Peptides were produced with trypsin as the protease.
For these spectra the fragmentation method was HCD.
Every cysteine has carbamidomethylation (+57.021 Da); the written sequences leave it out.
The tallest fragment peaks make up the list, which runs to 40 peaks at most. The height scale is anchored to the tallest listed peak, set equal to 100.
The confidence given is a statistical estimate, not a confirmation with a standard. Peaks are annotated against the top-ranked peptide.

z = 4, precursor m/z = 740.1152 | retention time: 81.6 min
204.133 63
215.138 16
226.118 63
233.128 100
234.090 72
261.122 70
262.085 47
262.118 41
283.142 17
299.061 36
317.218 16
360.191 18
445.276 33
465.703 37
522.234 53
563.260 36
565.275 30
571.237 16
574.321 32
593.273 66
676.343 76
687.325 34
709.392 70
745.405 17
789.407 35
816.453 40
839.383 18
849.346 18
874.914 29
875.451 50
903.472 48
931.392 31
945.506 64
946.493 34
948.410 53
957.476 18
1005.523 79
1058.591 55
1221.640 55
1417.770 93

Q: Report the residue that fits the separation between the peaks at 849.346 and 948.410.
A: Subtraction gives 99.064, which matches the residue mass of valine (V) (99.068).

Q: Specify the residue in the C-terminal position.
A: K = lysine.

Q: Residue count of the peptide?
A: Number of residues: 25.

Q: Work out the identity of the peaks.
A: y2 +GK = 204.133, y3 +I = 317.218, y4 +Q = 445.276, y5 +E = 574.321, y7 +NK = 816.453, y8 +E = 945.506, y9 +L = 1058.591, y10 +Y = 1221.640, y12 +PV = 1417.770, y12(2+) = 709.392, y15(2+) +FNA = 875.451, y17(2+) +PY = 1005.523, b2 +CT = 262.085, b7 = 849.346, b8 +V = 948.410, b8-17 = 931.392, b8-18(2+) = 465.703, a2 = 234.090, internal-PY-28 = 233.128, internal-PY = 261.122, internal-FN = 262.118, internal-NAP = 283.142, internal-VPY = 360.191, internal-PYFN = 522.234, internal-PYFNA = 593.273

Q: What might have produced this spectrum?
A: CTTDENKVPYFNAPVYLENKEQIGK
Est. probability: 99%

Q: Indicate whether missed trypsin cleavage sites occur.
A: Total missed: 2 (after K7 and K20).

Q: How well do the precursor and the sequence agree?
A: Error in ppm: +1.4 (calculated m/z 740.1142).

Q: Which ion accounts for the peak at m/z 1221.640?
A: m/z 1221.640 is due to y10, that is, the last 10 residues (YLENKEQIGK), charge 1+.

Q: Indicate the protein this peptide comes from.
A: H/ACA ribonucleoprotein complex subunit 1 (GAR1, Q9NY12), residues 88 to 112.